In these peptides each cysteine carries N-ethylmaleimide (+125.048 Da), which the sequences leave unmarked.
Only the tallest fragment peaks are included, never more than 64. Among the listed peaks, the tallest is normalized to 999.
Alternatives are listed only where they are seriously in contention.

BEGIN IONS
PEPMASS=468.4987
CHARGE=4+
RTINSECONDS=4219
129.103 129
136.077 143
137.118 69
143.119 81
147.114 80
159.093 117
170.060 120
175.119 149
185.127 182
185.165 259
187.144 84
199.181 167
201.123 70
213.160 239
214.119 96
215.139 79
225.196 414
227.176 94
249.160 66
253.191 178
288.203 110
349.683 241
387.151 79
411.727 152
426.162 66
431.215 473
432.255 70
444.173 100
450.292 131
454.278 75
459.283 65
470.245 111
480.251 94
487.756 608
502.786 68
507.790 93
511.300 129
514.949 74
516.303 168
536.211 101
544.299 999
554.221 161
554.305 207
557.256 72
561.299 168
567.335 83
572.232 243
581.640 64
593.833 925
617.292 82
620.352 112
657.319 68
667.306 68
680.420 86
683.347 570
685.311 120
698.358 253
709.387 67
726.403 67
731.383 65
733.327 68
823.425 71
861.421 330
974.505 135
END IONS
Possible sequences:
  AGPSSDGIVLIYHEERK	0.99
Chemical formula: C82H131N23O27 | Precursor error: +3.9 ppm | Matched intensity: 58% | Protein: Maternal protein exuperantia (exu, P28750) | Measured neutral mass: 1869.966 Da
What each peak is: 129.103 (y1-H2O), 136.077 (Y immonium), 147.114 (y1), 185.165 (int(IV-CO)), 199.181 (int(LI-CO)), 213.160 (int(IV)), 227.176 (int(LI)), 349.683 (y5(2+)), 387.151 (int(PSSD)), 431.215 (y6(2+)), 432.255 (y3), 444.173 (int(PSSDG)), 487.756 (y7(2+)), 544.299 (y8(2+)), 554.221 (b7-H2O), 557.256 (int(PSSDGI)), 561.299 (y4), 572.232 (b7), 581.640 (y15(3+)), 593.833 (y9(2+)), 657.319 (a8), 667.306 (b8-H2O), 685.311 (b8), 698.358 (y5), 823.425 (y14(2+)), 861.421 (y6), 974.505 (y7)

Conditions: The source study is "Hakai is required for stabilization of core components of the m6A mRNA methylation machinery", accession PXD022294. The sample was obtained from Drosophila melanogaster. Sample conditions: strain: S2R+; material: cells; silac mix: Hakai knockdown (heavy) vs lacZ control knockdown (light), forward. Digest: trypsin. The fragmentation method was HCD, and the measurements were made on Q Exactive Plus.